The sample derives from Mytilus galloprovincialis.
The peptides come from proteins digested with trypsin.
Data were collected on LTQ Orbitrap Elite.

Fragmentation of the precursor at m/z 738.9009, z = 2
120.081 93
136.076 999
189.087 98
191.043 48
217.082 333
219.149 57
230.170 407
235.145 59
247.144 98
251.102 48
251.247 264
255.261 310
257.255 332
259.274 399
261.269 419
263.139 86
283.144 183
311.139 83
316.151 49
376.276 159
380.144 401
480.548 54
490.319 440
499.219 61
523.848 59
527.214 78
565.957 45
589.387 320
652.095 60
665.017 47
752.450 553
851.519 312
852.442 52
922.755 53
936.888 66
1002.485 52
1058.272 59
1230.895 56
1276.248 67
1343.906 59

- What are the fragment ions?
  immonium Y at 136.076 | y4+ at 752.450 | y2+ at 490.319 | whole tag at 230.170 | b3+ at 380.144 | b2+ at 217.082 | y3+ at 589.387 | y5+ at 851.519 | YF-CO internal at 283.144 | y1+ at 376.276 | a2+ at 189.087 | FV internal at 247.144 | immonium F at 120.081 | VY internal at 263.139 | YF internal at 311.139 | b4+ at 527.214 | a4+ at 499.219 | VY-CO internal at 235.145 | FV-CO internal at 219.149

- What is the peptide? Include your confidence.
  {"TDYFVVYVNK[TMT6plex]": "confident"}

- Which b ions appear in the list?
  b2, b3 and b4.

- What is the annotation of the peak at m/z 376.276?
  m/z 376.276 is labelled y1+, which refers to the last residue (K), charge 1+.

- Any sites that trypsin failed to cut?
  Zero.

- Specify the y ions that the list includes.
  y1, y2, y3, y4 and y5.